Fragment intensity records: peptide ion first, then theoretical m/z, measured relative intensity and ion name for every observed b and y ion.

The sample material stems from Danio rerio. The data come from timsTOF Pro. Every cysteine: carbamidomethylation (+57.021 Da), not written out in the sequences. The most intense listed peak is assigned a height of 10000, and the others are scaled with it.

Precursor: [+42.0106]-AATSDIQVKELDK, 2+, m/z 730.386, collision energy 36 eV
<pre>
- add_peak(262.1397, 2340) (y2)
- add_peak(286.1397, 2340) (b3)
- add_peak(373.1718, 3191) (b4)
- add_peak(375.2238, 6704) (y3)
- add_peak(488.1987, 3086) (b5)
- add_peak(504.2664, 4575) (y4)
- add_peak(601.2828, 4893) (b6)
- add_peak(632.3614, 10000) (y5)
- add_peak(729.3414, 3831) (b7)
- add_peak(731.4298, 7661) (y6)
- add_peak(828.4098, 2340) (b8)
- add_peak(859.4883, 8296) (y7)
- add_peak(972.5724, 4148) (y8)
- add_peak(1085.5474, 1277) (b10)
- add_peak(1087.5994, 6382) (y9)
- add_peak(1174.6313, 4788) (y10)
- add_peak(1198.6313, 2554) (b11)
- add_peak(1275.6791, 1915) (y11)
- add_peak(1346.7162, 958) (y12)
</pre>

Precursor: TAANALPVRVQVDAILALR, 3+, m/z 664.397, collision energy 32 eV
<pre>
- add_peak(358.1721, 3110) (b4)
- add_peak(359.2401, 3999) (y3)
- add_peak(429.2092, 1000) (b5)
- add_peak(472.3242, 4443) (y4)
- add_peak(497.2956, 3110) (b10(2+))
- add_peak(542.2933, 4556) (b6)
- add_peak(585.4083, 2111) (y5)
- add_peak(627.3881, 4443) (y11(2+))
- add_peak(656.4454, 2556) (y6)
- add_peak(676.9222, 5225) (y12(2+))
- add_peak(725.4487, 10000) (y13(2+))
- add_peak(771.4723, 8779) (y7)
- add_peak(781.9907, 5776) (y14(2+))
- add_peak(817.5092, 6890) (y15(2+))
- add_peak(870.5407, 3555) (y8)
- add_peak(874.5307, 6113) (y16(2+))
- add_peak(910.0493, 4888) (y17(2+))
- add_peak(945.5678, 7666) (y18(2+))
- add_peak(1121.6426, 2333) (b11)
</pre>

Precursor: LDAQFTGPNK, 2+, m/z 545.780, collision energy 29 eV
<pre>
- add_peak(229.1183, 3879) (b2)
- add_peak(261.1557, 3359) (y2)
- add_peak(300.1554, 2015) (b3)
- add_peak(358.2085, 4553) (y3)
- add_peak(415.2299, 10000) (y4)
- add_peak(428.2140, 2090) (b4)
- add_peak(516.2776, 2612) (y5)
- add_peak(575.2824, 2837) (b5)
- add_peak(663.3461, 2686) (y6)
- add_peak(676.3301, 3359) (b6)
- add_peak(791.4046, 3208) (y7)
- add_peak(862.4418, 3059) (y8)
- add_peak(977.4687, 3059) (y9)
</pre>

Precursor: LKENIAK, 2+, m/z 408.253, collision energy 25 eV
<pre>
- add_peak(218.1499, 1270) (y2)
- add_peak(242.1863, 233) (b2)
- add_peak(331.2340, 1373) (y3)
- add_peak(371.2289, 1114) (b3)
- add_peak(445.2769, 1114) (y4)
- add_peak(485.2718, 1814) (b4)
- add_peak(574.3195, 10000) (y5)
- add_peak(598.3559, 1191) (b5)
- add_peak(669.3930, 544) (b6)
- add_peak(702.4145, 3911) (y6)
</pre>

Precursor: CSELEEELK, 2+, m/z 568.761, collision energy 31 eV
<pre>
- add_peak(248.0699, 7046) (b2)
- add_peak(260.1969, 4956) (y2)
- add_peak(377.1125, 1740) (b3)
- add_peak(389.2395, 2000) (y3)
- add_peak(490.1966, 3564) (b4)
- add_peak(518.2820, 3564) (y4)
- add_peak(619.2392, 4609) (b5)
- add_peak(647.3246, 7998) (y5)
- add_peak(748.2818, 956) (b6)
- add_peak(760.4087, 10000) (y6)
- add_peak(877.3244, 1826) (b7)
- add_peak(889.4513, 4956) (y7)
- add_peak(976.4833, 1652) (y8)
</pre>

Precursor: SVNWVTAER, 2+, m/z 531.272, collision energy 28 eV
<pre>
- add_peak(301.1506, 1960) (b3)
- add_peak(304.1616, 614) (y2)
- add_peak(375.1987, 2198) (y3)
- add_peak(476.2463, 7642) (y4)
- add_peak(487.2299, 1366) (b4)
- add_peak(575.3148, 10000) (y5)
- add_peak(586.2984, 257) (b5)
- add_peak(761.3940, 3425) (y6)
- add_peak(875.4370, 872) (y7)
- add_peak(887.4258, 198) (b8)
- add_peak(974.5054, 693) (y8)
</pre>

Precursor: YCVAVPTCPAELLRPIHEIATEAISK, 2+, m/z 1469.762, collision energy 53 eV
<pre>
- add_peak(324.1013, 4880) (b2)
- add_peak(418.2660, 1428) (y4)
- add_peak(423.1697, 3333) (b3)
- add_peak(494.2068, 10000) (b4)
- add_peak(547.3086, 3452) (y5)
- add_peak(593.2752, 1310) (b5)
- add_peak(719.3934, 4048) (y7)
- add_peak(791.3756, 9165) (b7)
- add_peak(832.4775, 4285) (y8)
- add_peak(951.4063, 3333) (b8)
- add_peak(961.5201, 2739) (y9)
- add_peak(1098.5790, 3096) (y10)
- add_peak(1248.5388, 4285) (b11)
- add_peak(1308.7158, 3809) (y12)
</pre>

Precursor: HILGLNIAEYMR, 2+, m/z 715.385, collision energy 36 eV
<pre>
- add_peak(251.1503, 5649) (b2)
- add_peak(364.2343, 1945) (b3)
- add_peak(421.2558, 10000) (b4)
- add_peak(469.2228, 1945) (y3)
- add_peak(534.3398, 3611) (b5)
- add_peak(669.3025, 926) (y5)
- add_peak(782.3865, 3333) (y6)
- add_peak(896.4294, 1204) (y7)
- add_peak(1066.5350, 5371) (y9)
- add_peak(1179.6190, 2593) (y10)
- add_peak(1292.7031, 833) (y11)
</pre>

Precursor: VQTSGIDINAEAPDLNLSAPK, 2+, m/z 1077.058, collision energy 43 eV
<pre>
- add_peak(228.1343, 4827) (b2)
- add_peak(244.1656, 5518) (y2)
- add_peak(315.2027, 4482) (y3)
- add_peak(329.1819, 7124) (b3)
- add_peak(402.2347, 2759) (y4)
- add_peak(416.2140, 3218) (b4)
- add_peak(473.2354, 2874) (b5)
- add_peak(515.3188, 1035) (y5)
- add_peak(586.3195, 6895) (b6)
- add_peak(629.3617, 10000) (y6)
- add_peak(701.3464, 2644) (b7)
- add_peak(742.4457, 5288) (y7)
- add_peak(814.4305, 2874) (b8)
- add_peak(928.4734, 2874) (b9)
- add_peak(954.5255, 4482) (y9)
- add_peak(999.5106, 4023) (b10)
- add_peak(1025.5626, 1035) (y10)
- add_peak(1128.5531, 2413) (b11)
- add_peak(1154.6052, 1494) (y11)
- add_peak(1199.5902, 3218) (b12)
- add_peak(1225.6423, 9082) (y12)
- add_peak(1339.6852, 2069) (y13)
- add_peak(1452.7693, 1035) (y14)
- add_peak(1567.7963, 1265) (y15)
</pre>

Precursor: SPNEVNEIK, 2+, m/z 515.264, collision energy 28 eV
<pre>
- add_peak(260.1969, 6826) (y2)
- add_peak(299.1350, 4285) (b3)
- add_peak(389.2395, 8730) (y3)
- add_peak(428.1776, 8096) (b4)
- add_peak(503.2824, 4602) (y4)
- add_peak(527.2460, 5078) (b5)
- add_peak(602.3508, 10000) (y5)
- add_peak(641.2889, 6348) (b6)
- add_peak(731.3934, 5239) (y6)
- add_peak(770.3315, 4761) (b7)
- add_peak(845.4363, 1587) (y7)
- add_peak(883.4156, 6665) (b8)
- add_peak(942.4891, 5239) (y8)
</pre>

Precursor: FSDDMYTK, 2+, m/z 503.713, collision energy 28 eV
<pre>
- add_peak(235.1077, 2581) (b2)
- add_peak(248.1605, 2644) (y2)
- add_peak(350.1347, 1936) (b3)
- add_peak(411.2238, 4128) (y3)
- add_peak(465.1616, 1420) (b4)
- add_peak(542.2643, 3806) (y4)
- add_peak(596.2021, 581) (b5)
- add_peak(657.2913, 5483) (y5)
- add_peak(772.3182, 10000) (y6)
- add_peak(859.3502, 4775) (y7)
</pre>

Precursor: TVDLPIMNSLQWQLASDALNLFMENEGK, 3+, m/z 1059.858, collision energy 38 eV
<pre>
- add_peak(204.1343, 6353) (y2)
- add_peak(316.1503, 7646) (b3)
- add_peak(429.2344, 1059) (b4)
- add_peak(447.2198, 4587) (y4)
- add_peak(526.2872, 7061) (b5)
- add_peak(576.2624, 4587) (y5)
- add_peak(707.3029, 5884) (y6)
- add_peak(734.3428, 7178) (y13(2+))
- add_peak(770.4117, 3765) (b7)
- add_peak(854.3713, 6943) (y7)
- add_peak(884.4546, 7178) (b8)
- add_peak(967.4553, 5176) (y8)
- add_peak(971.4866, 10000) (b9)
- add_peak(1047.5017, 4236) (y18(2+))
- add_peak(1081.4983, 4470) (y9)
- add_peak(1084.5707, 2705) (b10)
- add_peak(1194.5823, 1177) (y10)
- add_peak(1212.6293, 1059) (b11)
- add_peak(1265.6195, 2354) (y11)
- add_peak(1375.1698, 6235) (y24(2+))
- add_peak(1467.6785, 1177) (y13)
- add_peak(1538.7156, 5884) (y14)
</pre>

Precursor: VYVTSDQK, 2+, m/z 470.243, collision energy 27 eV
<pre>
- add_peak(263.1390, 2917) (b2)
- add_peak(275.1714, 10000) (y2)
- add_peak(362.2074, 2396) (b3)
- add_peak(390.1983, 2917) (y3)
- add_peak(463.2551, 4167) (b4)
- add_peak(477.2303, 4688) (y4)
- add_peak(578.2780, 4895) (y5)
- add_peak(677.3464, 5415) (y6)
- add_peak(840.4098, 4270) (y7)
</pre>